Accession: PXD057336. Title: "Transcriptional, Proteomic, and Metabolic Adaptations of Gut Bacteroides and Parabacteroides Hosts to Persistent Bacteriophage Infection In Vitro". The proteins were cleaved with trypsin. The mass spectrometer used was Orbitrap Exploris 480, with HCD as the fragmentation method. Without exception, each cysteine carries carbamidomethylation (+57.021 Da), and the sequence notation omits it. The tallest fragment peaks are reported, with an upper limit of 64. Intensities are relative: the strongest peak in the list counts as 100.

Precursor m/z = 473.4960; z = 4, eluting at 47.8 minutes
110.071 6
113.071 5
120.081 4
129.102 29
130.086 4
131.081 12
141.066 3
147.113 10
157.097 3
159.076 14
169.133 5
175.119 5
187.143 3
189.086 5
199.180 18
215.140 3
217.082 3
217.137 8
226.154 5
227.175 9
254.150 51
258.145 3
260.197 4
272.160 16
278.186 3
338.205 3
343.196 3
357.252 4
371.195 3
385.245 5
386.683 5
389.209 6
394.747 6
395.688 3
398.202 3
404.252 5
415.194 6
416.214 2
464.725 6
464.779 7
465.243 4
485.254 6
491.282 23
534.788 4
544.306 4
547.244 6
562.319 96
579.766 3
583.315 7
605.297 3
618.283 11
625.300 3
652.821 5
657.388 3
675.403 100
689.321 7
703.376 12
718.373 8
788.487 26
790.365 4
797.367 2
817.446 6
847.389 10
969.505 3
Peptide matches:
1) SEVHATTPVLDHVN[Deamidated]AATK (75%)
Precursor neutral mass: 1889.955 Da
Labelled peaks:
110.071 6 immonium H
113.071 5 none
120.081 4 none
129.102 29 y1-H2O
130.086 4 y1-NH3
131.081 12 none
141.066 3 none
147.113 10 y1
157.097 3 none
159.076 14 none
169.133 5 none
175.119 5 none
187.143 3 none
189.086 5 a2
199.180 18 none
215.140 3 none
217.082 3 b2
217.137 8 none
226.154 5 none
227.175 9 none
254.150 51 none
258.145 3 none
260.197 4 none
272.160 16 none
278.186 3 none
338.205 3 none
343.196 3 none
357.252 4 none
371.195 3 y7²⁺
385.245 5 none
386.683 5 none
389.209 6 y11³⁺
394.747 6 none
395.688 3 none
398.202 3 none
404.252 5 none
415.194 6 none
416.214 2 none
464.725 6 none
464.779 7 none
465.243 4 none
485.254 6 y9²⁺
491.282 23 none
534.788 4 y10²⁺
544.306 4 none
547.244 6 none
562.319 96 none
579.766 3 none
583.315 7 y11²⁺
605.297 3 none
618.283 11 none
625.300 3 b6
652.821 5 none
657.388 3 none
675.403 100 none
689.321 7 none
703.376 12 none
718.373 8 none
788.487 26 none
790.365 4 none
797.367 2 none
817.446 6 none
847.389 10 none
969.505 3 y9